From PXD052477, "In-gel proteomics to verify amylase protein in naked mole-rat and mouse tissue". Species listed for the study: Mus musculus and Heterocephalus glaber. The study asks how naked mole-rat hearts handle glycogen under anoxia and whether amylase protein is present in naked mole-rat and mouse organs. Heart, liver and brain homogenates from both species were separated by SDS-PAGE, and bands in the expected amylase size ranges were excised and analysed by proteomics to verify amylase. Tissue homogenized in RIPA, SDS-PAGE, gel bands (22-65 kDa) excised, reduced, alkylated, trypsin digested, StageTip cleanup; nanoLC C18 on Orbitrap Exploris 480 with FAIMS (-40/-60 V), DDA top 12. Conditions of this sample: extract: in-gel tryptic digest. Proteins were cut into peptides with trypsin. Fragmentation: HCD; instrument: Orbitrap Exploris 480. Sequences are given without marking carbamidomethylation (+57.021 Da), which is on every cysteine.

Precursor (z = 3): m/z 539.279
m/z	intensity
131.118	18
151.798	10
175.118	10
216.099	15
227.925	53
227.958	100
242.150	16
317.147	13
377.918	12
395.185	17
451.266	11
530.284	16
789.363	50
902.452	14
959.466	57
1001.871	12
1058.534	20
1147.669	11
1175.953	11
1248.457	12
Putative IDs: {"IQSQTVGLGSDAHFR": "firm, 99%"}
Modifications: none
Calculated monoisotopic mass: 1614.8114 Da
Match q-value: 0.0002
Neutral mass: 1614.815 Da
Explained peaks:
- y1, 175.118
- y4, 530.284
- y7, 789.363
- y7++, 395.185
- y8, 902.452
- y9, 959.466
- y10, 1058.534
- b2, 242.150
- internal-QS, 216.099
- internal-SQT, 317.147